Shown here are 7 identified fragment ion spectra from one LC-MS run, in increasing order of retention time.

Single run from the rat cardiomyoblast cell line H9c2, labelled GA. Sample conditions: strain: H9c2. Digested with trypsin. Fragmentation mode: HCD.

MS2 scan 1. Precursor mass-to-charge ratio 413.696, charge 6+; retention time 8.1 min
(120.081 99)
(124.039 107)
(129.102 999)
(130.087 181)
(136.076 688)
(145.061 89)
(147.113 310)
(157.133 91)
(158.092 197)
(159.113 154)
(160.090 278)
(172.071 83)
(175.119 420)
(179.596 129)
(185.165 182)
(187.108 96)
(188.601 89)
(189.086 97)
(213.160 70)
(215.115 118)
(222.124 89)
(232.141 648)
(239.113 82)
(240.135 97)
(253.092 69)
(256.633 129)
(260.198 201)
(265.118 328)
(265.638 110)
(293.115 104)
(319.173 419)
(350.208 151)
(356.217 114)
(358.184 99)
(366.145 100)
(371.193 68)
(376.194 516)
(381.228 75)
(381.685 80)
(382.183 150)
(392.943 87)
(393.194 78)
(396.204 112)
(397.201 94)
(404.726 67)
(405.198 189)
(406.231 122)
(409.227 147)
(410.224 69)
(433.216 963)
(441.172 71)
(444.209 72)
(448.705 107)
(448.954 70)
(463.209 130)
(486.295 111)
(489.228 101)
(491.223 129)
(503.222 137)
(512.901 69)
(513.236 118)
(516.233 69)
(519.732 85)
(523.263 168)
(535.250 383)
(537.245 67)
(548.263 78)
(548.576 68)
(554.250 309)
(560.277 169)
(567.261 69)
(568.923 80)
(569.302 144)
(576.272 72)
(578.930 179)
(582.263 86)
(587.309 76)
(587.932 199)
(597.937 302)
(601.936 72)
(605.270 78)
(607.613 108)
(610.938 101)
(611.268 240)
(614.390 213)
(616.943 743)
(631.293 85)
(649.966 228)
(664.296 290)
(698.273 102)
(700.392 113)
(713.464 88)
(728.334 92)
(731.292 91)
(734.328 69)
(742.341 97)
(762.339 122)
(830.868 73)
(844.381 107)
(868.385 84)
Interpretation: VSTHDQELGHLNNHHNGGPGGSGR
Confidence: 0.90
Lower-ranked matches: none
Bonds covered: 7 of 23
Peak assignments: 158.09 is y1-NH3; 159.11 is a2; 160.09 is y3(2+); 175.12 is y1; 179.60 is y4-H2O(2+); 187.11 is b2; 188.60 is y4(2+); 215.12 is y2-NH3; 232.14 is y2; 256.63 is y6-H2O(2+); 265.64 is y6(2+); 319.17 is y3; 358.18 is y4-H2O; 371.19 is internal QEL; 376.19 is y4; 433.22 is y5; 441.17 is internal STHD; 649.97 is b18(3+)

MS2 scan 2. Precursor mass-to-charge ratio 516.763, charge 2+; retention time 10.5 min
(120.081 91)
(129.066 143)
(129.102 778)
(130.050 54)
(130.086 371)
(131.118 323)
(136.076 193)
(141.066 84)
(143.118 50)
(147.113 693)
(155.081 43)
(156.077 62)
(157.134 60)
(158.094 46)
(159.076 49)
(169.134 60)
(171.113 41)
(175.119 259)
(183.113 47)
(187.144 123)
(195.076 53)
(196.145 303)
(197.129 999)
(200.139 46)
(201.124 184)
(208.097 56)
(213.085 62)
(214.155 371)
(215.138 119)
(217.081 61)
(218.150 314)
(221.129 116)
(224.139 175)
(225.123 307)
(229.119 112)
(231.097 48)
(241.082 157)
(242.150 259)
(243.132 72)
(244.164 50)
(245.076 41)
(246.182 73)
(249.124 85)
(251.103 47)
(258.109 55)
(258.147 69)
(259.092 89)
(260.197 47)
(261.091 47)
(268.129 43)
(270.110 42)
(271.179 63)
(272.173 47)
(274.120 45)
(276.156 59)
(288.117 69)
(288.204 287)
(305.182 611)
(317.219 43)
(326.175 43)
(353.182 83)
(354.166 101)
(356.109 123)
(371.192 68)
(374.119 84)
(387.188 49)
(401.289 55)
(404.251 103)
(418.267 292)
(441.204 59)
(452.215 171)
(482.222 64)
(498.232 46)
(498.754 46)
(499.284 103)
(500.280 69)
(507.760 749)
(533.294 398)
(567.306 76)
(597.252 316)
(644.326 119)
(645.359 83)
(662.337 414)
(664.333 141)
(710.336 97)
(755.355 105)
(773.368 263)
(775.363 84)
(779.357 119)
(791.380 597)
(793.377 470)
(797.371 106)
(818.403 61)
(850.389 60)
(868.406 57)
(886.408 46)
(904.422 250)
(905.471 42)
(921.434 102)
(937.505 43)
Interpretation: QLEEDISAK
Confidence: 0.99
Lower-ranked matches: none
Bonds covered: 7 of 8
Peak assignments: 129.10 is y1-H2O; 130.09 is y1-NH3; 141.07 is internal SA-H2O; 147.11 is y1; 159.08 is internal SA; 200.14 is y2-H2O; 201.12 is y2-NH3; 214.16 is a2; 215.14 is internal LE-CO; 217.08 is internal ED-CO; 218.15 is y2; 224.14 is b2-H2O; 225.12 is b2-NH3; 229.12 is internal DI; 231.10 is internal EE-CO; 241.08 is internal EE-H2O; 242.15 is b2; 243.13 is internal LE; 245.08 is internal ED; 258.15 is y5-H2O(2+); 259.09 is internal EE; 305.18 is y3; 353.18 is b3-H2O; 354.17 is b3-NH3; 356.11 is internal EED-H2O; 371.19 is b3; 374.12 is internal EED; 387.19 is y7-H2O(2+); 418.27 is y4; 482.22 is b4-H2O; 507.76 is parent-H2O(2+); 533.29 is y5; 597.25 is b5-H2O; 644.33 is y6-H2O; 662.34 is y6; 710.34 is b6-H2O; 773.37 is y7-H2O; 791.38 is y7; 797.37 is b7-H2O; 868.41 is b8-H2O; 886.41 is b8

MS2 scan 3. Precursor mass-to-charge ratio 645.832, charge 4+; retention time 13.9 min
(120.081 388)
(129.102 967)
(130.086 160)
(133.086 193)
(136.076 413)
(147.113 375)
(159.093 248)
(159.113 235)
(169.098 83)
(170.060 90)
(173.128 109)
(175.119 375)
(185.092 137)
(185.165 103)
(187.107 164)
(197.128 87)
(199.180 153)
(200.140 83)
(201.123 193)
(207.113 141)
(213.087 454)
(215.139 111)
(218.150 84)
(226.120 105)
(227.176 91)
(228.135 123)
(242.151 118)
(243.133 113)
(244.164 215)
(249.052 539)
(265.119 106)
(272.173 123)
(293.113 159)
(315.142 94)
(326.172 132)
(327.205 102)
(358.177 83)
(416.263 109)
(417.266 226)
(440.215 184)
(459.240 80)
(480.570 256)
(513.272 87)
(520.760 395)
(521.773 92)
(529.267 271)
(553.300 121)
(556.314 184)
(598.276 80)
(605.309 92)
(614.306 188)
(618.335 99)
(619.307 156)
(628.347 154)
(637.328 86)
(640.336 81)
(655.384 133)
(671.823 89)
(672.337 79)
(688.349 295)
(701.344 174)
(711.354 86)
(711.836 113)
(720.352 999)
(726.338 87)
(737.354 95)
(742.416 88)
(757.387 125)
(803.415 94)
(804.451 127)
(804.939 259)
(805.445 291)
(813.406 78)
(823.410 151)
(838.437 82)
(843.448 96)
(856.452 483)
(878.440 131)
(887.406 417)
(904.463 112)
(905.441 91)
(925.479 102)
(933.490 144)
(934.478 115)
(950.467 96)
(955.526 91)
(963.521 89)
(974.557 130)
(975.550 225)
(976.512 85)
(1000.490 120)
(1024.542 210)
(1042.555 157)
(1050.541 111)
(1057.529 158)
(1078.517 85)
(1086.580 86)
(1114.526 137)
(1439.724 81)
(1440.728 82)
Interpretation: VKGGVDVSGGVSVPDINLGEGHM[+15.9949]NVK
Confidence: 0.99
Lower-ranked matches: none
Bonds covered: 14 of 25
Peak assignments: 129.10 is y1-H2O; 130.09 is y1-NH3; 147.11 is y1; 326.17 is internal PDI; 440.22 is internal PDIN; 480.57 is y13(3+); 513.27 is b12-NH3(2+); 521.77 is b12(2+); 553.30 is internal PDINL; 556.31 is b6; 605.31 is y11-H2O(2+); 614.31 is y11(2+); 655.38 is b7; 671.82 is y12(2+); 688.35 is y13-CH4SO(2+); 701.34 is y6; 711.35 is y13-H2O(2+); 711.84 is y13-NH3(2+); 720.35 is y13(2+); 742.42 is b8; 813.41 is y15(2+); 823.41 is y8-CH4SO; 838.44 is b10-H2O; 856.45 is b10; 887.41 is y8; 955.53 is b11; 1000.49 is y9; 1024.54 is b12-H2O; 1042.56 is b12; 1050.54 is y10-CH4SO; 1114.53 is y10

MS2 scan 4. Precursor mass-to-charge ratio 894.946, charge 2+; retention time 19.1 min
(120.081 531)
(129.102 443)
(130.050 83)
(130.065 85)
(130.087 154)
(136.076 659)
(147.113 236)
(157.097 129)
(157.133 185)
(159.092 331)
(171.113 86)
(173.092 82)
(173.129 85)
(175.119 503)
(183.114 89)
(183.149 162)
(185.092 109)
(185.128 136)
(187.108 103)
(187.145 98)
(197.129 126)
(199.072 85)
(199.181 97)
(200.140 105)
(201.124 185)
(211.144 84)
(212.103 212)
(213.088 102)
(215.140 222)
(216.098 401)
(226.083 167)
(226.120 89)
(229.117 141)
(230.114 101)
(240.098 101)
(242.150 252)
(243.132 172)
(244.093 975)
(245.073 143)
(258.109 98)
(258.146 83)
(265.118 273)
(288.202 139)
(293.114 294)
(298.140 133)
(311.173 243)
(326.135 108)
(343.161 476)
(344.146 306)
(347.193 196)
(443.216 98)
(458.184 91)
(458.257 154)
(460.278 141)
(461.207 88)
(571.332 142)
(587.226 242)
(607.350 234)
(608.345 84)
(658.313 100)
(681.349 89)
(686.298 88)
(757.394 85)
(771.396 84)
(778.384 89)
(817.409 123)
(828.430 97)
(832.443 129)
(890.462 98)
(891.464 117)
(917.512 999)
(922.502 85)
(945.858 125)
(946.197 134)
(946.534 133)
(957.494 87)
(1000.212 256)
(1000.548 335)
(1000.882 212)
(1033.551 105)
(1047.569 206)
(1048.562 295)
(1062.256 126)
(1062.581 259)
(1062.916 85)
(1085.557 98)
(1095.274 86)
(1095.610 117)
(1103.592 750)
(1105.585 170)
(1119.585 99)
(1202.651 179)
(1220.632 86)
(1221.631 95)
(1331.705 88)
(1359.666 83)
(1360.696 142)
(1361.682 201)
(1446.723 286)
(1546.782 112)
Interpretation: NEVDEVWPNVFIAEK
Confidence: 0.99
Lower-ranked matches: none
Bonds covered: 10 of 14
Peak assignments: 120.08 is imm(F); 129.10 is y1-H2O; 130.09 is y1-NH3; 147.11 is y1; 159.09 is imm(W); 216.10 is a2; 226.08 is b2-H2O; 244.09 is b2; 258.15 is y2-H2O; 311.17 is internal PNV; 326.14 is b3-NH3; 343.16 is b3; 344.15 is internal EVD; 347.19 is y3; 443.22 is internal VDEV; 458.18 is b4; 460.28 is y4; 587.23 is b5; 607.35 is y5; 686.30 is b6; 917.51 is y8; 1103.59 is y9; 1202.65 is y10; 1331.71 is y11; 1446.72 is y12

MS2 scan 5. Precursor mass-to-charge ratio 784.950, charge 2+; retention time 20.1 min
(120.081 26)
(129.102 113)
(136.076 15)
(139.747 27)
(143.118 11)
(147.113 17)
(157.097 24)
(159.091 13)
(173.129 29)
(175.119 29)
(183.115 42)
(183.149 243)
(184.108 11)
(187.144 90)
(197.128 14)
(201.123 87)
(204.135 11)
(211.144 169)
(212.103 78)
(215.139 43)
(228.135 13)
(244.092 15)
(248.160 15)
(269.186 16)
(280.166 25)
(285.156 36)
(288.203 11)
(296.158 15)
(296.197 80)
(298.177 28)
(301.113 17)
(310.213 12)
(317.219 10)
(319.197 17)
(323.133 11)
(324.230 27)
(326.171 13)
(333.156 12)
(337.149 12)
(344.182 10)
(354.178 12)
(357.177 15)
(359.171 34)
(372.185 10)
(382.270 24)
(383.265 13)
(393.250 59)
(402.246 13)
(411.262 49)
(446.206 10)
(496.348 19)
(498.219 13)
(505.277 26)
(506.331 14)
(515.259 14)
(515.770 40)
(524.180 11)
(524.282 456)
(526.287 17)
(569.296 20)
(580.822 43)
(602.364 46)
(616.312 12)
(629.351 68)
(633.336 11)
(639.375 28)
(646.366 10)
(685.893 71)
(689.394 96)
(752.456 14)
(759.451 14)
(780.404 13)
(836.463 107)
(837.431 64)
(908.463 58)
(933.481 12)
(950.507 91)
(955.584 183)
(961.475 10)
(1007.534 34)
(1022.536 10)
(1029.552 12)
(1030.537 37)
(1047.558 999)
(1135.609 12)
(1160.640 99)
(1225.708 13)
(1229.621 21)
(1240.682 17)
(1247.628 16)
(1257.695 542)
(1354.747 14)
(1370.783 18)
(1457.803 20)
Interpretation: TLENGVPVLSELLGK
Confidence: 0.90
Lower-ranked matches: none
Bonds covered: 7 of 14
Peak assignments: 129.10 is y1-H2O; 147.11 is y1; 187.14 is a2; 197.13 is b2-H2O; 204.14 is y2; 215.14 is b2; 317.22 is y3; 326.17 is b3-H2O; 344.18 is b3; 498.22 is b5-NH3; 629.35 is y6-NH3; 759.45 is y7; 955.58 is y9; 1225.71 is y12; 1354.75 is y13
Another precursor seems to contribute: GVQYLNEIKDSVVAGFQWATK (3+, m/z 785.08): 157.10 is b2; 248.16 is y2; 285.16 is b3; 319.20 is y3; 505.28 is y4; 633.34 is y5; 780.40 is y6; 837.43 is y7; 908.46 is y8; 1007.53 is y9; 1247.63 is b11

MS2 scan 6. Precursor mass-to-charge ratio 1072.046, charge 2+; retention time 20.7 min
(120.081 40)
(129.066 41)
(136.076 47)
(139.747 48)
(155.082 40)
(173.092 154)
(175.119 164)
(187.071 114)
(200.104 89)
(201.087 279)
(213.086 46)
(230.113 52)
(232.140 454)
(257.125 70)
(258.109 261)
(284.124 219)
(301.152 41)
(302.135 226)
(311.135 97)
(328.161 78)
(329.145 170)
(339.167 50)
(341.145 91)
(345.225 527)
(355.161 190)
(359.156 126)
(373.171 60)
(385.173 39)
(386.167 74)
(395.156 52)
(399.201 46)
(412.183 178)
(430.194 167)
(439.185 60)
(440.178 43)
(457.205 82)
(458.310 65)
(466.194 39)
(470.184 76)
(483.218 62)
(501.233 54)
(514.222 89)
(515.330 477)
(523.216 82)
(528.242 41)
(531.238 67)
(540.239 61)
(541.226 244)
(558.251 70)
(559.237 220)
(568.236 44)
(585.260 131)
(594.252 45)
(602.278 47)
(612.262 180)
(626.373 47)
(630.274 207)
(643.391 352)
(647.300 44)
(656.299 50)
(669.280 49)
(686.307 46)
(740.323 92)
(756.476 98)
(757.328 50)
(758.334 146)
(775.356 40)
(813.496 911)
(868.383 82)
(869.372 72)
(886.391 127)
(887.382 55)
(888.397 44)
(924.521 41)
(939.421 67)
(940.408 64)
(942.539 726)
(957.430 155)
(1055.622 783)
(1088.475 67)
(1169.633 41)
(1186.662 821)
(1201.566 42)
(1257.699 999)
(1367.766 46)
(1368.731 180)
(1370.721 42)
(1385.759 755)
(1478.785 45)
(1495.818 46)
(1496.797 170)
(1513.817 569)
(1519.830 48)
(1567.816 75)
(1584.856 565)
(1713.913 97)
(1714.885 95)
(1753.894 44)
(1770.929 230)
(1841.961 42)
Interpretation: AETAGEAQQAMLEGLQGILGR
Confidence: 0.99
Lower-ranked matches: none
Bonds covered: 19 of 20
Peak assignments: 129.07 is internal AG; 173.09 is a2; 175.12 is y1; 187.07 is internal GE; 200.10 is internal AQ; 201.09 is b2; 230.11 is internal TAG; 232.14 is y2; 257.13 is internal QQ; 258.11 is internal AGE; 284.12 is b3-H2O; 302.14 is b3; 311.14 is internal EAQ-H2O; 328.16 is internal AQQ; 329.15 is internal EAQ; 345.23 is y3; 355.16 is b4-H2O; 359.16 is internal ETAG; 373.17 is b4; 386.17 is internal GEAQ; 399.20 is internal AQQA; 412.18 is b5-H2O; 430.19 is b5; 457.21 is internal EAQQ; 458.31 is y4; 515.33 is y5; 531.24 is a6; 541.23 is b6-H2O; 559.24 is b6; 602.28 is a7; 612.26 is b7-H2O; 630.27 is b7; 643.39 is y6; 740.32 is b8-H2O; 756.48 is y7; 758.33 is b8; 813.50 is y8; 868.38 is b9-H2O; 869.37 is b9-NH3; 886.39 is b9; 924.52 is y9-H2O; 939.42 is b10-H2O; 940.41 is b10-NH3; 942.54 is y9; 957.43 is b10; 1055.62 is y10; 1088.48 is b11; 1169.63 is y11-NH3; 1186.66 is y11; 1257.70 is y12; 1368.73 is y13-NH3; 1385.76 is y13; 1495.82 is y14-H2O; 1496.80 is y14-NH3; 1513.82 is y14; 1567.82 is y15-NH3; 1584.86 is y15; 1753.89 is y17-NH3; 1770.93 is y17; 1841.96 is y18

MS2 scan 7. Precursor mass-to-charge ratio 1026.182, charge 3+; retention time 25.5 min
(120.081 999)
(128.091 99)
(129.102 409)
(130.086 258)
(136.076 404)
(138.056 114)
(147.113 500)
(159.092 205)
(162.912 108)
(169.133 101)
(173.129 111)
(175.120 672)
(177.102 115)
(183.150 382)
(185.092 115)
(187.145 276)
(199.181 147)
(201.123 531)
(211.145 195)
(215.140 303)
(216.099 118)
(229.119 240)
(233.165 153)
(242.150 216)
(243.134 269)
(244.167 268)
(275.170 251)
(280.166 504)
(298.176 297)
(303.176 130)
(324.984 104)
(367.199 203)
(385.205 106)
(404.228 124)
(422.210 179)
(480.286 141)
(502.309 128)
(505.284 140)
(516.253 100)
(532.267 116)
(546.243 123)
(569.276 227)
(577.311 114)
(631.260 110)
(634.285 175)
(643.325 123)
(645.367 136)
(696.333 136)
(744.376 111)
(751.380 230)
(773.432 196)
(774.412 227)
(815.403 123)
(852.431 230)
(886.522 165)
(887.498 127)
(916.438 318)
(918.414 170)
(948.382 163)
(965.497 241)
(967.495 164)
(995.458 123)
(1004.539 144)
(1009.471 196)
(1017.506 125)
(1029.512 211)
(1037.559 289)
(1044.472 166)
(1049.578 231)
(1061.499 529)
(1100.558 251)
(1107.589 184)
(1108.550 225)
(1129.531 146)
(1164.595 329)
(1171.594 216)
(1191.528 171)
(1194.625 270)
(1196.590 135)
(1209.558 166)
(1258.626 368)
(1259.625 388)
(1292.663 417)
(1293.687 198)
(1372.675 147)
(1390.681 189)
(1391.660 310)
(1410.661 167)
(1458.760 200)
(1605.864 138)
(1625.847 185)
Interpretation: TLSEDSSNNIFLSPISISAALTM[+15.9949]VFM[+15.9949]GAK
Confidence: 0.90
Lower-ranked matches: none
Bonds covered: 14 of 28
Peak assignments: 120.08 is imm(F); 129.10 is y1-H2O; 130.09 is y1-NH3; 147.11 is y1; 187.15 is a2; 201.12 is y2-NH3; 215.14 is b2; 275.17 is y3; 280.17 is internal LSP-H2O; 298.18 is internal LSP; 422.21 is y4; 546.24 is b5; 569.28 is y5; 751.38 is y7-CH4SO; 852.43 is y8-CH4SO; 916.44 is y8; 948.38 is b9; 1029.51 is y9; 1044.47 is b10-NH3; 1061.50 is b10; 1100.56 is y10; 1107.59 is y11-CH4SO; 1171.59 is y11; 1191.53 is b11-NH3; 1194.63 is y12-CH4SO; 1258.63 is y12; 1259.63 is y12 iso1; 1390.68 is b13-H2O; 1391.66 is b13-NH3; 1458.76 is y14